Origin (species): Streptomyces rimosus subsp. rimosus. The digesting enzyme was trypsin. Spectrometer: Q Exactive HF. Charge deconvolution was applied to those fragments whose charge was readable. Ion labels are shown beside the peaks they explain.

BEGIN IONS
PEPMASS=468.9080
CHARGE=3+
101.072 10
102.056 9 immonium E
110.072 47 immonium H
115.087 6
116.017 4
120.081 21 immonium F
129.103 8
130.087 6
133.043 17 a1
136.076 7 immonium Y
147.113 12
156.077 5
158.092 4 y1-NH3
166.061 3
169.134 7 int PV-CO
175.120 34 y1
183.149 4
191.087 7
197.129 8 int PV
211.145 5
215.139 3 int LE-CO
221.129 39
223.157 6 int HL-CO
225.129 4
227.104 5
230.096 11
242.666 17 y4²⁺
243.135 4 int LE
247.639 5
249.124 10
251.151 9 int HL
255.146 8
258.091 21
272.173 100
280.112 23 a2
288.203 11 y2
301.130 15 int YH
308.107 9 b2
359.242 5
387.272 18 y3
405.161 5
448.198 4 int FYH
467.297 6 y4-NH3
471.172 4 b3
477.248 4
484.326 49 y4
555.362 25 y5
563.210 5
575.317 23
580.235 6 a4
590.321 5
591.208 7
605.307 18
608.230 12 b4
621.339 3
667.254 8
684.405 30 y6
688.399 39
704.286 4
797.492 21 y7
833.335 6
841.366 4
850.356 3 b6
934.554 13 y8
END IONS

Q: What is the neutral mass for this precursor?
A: 1403.702 Da, calculated as (m/z − 1.00728) × 3.

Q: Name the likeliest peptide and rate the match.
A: C[+57.0215]FYHLEAPVLR, 0.99

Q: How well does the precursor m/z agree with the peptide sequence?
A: With a calculated m/z of 468.9079, the error comes to +0.1 ppm.

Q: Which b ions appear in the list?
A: b2, b3, b4 and b6.

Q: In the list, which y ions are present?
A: y1, y2, y3, y4, y5, y6, y7 and y8.